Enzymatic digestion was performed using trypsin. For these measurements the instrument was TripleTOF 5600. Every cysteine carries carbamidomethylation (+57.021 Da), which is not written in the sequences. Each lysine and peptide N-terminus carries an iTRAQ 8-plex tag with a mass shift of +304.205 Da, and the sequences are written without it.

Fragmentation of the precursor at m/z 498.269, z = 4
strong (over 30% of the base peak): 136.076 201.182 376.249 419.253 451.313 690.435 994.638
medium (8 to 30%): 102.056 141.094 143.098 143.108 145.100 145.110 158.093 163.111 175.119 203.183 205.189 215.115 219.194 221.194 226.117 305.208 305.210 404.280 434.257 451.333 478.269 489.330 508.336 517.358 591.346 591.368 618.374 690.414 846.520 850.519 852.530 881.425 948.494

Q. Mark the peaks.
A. 451.313 y1 +K, 508.336 y2 +G, 376.249 b1 +A, 489.330 b2 +L, 618.374 b3 +E, 948.494 b6 +ESN, 102.056 imm. E, 136.076 imm. Y, 305.210 cleaved tag

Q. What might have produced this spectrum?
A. ALEESNYELEGK, probability 99%

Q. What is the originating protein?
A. Keratin, type I cytoskeletal 10 (KRT10, P13645, Homo sapiens), residues 166 to 177 (other genes whose proteins hold it: 1).

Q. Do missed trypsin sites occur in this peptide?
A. Missed cleavages: none.